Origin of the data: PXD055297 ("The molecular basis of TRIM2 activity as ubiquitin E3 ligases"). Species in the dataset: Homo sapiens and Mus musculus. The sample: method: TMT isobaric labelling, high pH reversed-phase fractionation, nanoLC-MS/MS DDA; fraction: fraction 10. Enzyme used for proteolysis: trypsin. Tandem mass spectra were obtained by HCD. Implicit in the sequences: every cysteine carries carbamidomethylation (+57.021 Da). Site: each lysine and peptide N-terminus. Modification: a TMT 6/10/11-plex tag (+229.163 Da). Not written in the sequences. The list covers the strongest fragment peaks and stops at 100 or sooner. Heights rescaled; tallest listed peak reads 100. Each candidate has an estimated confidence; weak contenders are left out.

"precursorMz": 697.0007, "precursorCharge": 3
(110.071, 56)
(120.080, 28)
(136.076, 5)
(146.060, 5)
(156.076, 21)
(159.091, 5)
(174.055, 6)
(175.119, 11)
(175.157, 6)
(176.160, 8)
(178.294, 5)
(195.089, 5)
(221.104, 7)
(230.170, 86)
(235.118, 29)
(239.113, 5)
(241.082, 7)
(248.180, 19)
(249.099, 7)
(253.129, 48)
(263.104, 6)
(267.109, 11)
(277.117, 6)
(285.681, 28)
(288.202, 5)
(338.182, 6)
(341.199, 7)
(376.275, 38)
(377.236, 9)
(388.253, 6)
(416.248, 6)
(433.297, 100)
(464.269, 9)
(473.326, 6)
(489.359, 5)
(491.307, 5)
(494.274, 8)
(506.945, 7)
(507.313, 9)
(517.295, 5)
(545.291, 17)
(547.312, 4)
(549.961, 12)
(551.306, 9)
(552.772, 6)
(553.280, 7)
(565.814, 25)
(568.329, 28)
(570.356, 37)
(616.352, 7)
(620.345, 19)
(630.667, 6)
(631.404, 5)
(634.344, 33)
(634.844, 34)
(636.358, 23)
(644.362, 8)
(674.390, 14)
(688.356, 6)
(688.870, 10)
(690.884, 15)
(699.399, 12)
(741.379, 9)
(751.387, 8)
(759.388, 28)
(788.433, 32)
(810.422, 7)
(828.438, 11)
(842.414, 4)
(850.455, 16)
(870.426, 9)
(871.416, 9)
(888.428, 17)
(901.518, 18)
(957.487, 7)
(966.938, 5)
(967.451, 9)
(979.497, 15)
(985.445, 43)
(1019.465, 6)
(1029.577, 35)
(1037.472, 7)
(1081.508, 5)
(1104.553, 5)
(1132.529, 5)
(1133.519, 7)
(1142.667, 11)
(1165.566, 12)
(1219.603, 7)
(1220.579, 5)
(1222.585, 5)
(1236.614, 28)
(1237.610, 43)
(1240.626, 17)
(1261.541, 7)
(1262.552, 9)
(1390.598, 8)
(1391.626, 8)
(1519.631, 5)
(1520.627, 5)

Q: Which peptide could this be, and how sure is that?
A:
* FSSW(+3.99)EDFEEEHGK 0.90

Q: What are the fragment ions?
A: y1+ = 376.275, y2+ = 433.297, y3+ = 570.356, y3++ = 285.681, y4+ = 699.399, y5+ = 828.438, y6+ = 957.487, y7+ = 1104.553, y7++ = 552.772, y8+ = 1219.603, b1+ = 377.236, b2+ = 464.269, b3+ = 551.306, b4+ = 741.379, b5+ = 870.426, b6+ = 985.445, b7+ = 1132.529, b8+ = 1261.541, b9+ = 1390.598, b10+ = 1519.631, y4-H2O++ = 341.199, y5-H2O+ = 810.422, b6-H2O+ = 967.451, imm. H = 110.071, imm. F = 120.080, imm. W = 159.091, intact tag = 230.170, b8+ iso1 = 1262.552, b10+ iso1 = 1520.627

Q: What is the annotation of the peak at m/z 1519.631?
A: m/z 1519.631: b10+, the first 10 residues (FSSWEDFEEE), charge 1+.